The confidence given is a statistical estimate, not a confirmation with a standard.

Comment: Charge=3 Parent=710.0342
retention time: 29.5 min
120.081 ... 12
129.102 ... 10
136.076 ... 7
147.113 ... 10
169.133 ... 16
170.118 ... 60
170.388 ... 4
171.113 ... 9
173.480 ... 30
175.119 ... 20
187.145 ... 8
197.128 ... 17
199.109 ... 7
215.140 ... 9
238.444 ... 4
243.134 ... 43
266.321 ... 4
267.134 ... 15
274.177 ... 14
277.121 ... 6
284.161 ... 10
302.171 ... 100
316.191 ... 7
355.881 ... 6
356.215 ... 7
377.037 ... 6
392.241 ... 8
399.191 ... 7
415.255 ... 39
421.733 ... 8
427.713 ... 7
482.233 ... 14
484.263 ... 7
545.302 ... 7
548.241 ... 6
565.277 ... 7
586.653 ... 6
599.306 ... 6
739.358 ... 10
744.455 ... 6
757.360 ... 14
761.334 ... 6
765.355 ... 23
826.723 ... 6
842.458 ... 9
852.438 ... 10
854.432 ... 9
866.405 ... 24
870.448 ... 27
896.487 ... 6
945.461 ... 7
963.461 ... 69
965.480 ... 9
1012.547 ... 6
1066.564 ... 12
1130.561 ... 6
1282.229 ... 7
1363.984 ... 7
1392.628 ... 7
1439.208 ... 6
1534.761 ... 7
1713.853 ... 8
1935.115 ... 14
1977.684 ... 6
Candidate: FGK(lac)HGGTIPVVPTAEFQDR (70%)
Observed mass: 2127.081 Da
Matched peaks: 175.119 (y1), 565.277 (y4), 765.355 (y6), 866.405 (y7), 963.461 (y8), 482.233 (y8²⁺), 757.360 (b7), 870.448 (b8), 484.263 (b9²⁺), 1066.564 (b10), 548.241 (y4-NH3), 739.358 (b7-H2O), 852.438 (b8-H2O), 842.458 (a8), 399.191 (PTAE internal), 120.081 (imm(F))

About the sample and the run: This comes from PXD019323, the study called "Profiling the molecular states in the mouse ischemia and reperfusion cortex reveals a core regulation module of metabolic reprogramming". Organism: Mus musculus. For digestion, trypsin was used. Acquisition: HCD on Q Exactive Plus.